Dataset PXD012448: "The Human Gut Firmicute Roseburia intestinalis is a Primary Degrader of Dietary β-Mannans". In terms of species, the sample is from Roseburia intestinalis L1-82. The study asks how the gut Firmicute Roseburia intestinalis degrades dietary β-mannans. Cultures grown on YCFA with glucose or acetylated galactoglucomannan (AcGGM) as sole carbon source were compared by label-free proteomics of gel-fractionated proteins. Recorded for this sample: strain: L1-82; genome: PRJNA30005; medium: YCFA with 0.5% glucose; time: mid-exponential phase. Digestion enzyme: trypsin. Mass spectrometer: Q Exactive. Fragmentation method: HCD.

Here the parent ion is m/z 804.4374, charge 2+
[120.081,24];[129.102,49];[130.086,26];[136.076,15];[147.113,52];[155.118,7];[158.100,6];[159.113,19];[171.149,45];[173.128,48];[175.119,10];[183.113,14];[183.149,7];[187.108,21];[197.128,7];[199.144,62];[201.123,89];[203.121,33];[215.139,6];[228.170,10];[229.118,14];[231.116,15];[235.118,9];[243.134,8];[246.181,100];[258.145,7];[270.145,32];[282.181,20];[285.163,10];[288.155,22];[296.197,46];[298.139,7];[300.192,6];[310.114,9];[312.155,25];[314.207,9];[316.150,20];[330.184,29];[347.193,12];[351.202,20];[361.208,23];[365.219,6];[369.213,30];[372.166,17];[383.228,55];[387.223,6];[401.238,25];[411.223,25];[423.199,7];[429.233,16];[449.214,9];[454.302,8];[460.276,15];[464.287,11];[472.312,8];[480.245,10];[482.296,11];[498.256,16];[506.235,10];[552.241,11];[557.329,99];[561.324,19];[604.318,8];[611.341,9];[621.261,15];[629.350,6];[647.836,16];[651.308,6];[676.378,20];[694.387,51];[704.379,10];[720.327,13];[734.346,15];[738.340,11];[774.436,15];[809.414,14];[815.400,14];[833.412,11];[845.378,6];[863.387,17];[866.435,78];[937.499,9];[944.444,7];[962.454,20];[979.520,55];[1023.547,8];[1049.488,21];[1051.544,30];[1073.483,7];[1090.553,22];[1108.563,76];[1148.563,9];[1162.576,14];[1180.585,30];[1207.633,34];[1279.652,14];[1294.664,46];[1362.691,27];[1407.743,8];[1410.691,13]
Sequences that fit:
#1 LSLSVELGDHPVDVK, probability 99%
Modified residues: none; Error: +2.2 ppm; Intensity explained: 67%; Precursor neutral mass: 1606.860 Da; Order taken from the database: L1-S2
Annotated peaks: y1 +K 147.11 | y2 +V 246.18 | y3 +D 361.21 | y4 +V 460.28 | y5 +P 557.33 | y6 +H 694.39 | y7 +D 809.41 | y8 +G 866.44 | y9 +L 979.52 | y10 +E 1108.56 | y11 +V 1207.63 | y11 2+ 604.32 | y12 +S 1294.66 | y12 2+ 647.84 | y13 +L 1407.74 | y13 2+ 704.38 | b2 +LS 201.12 | b3 +L 314.21 | b4 +S 401.24 | b6 +VE 629.35 | b10 1051.54 | b13 +PVD 1362.69 | y1-H2O 129.10 | y1-NH3 130.09 | y2-H2O 228.17 | y6-H2O 676.38 | y10-H2O 1090.55 | b2-H2O 183.11 | b3-H2O 296.20 | b4-H2O 383.23 | b5-H2O 482.30 | b6-H2O 611.34 | a2 173.13 | a10 1023.55 | internal SV-CO 159.11 | internal SV 187.11 | internal PV 197.13 | internal EL-CO 215.14 | internal VE 229.12 | internal HP 235.12 | internal EL 243.13 | internal SLS-H2O 270.15 | internal LSV-H2O 282.18 | internal SLS 288.16 | internal SVE-H2O 298.14 | internal LSV 300.19 | internal GDH 310.11 | internal PVD 312.16 | internal SVE 316.15 | internal SLSV 387.22 | internal PVDV 411.22 | internal LGDH 423.20 | internal LSVE 429.23 | internal DHPV 449.21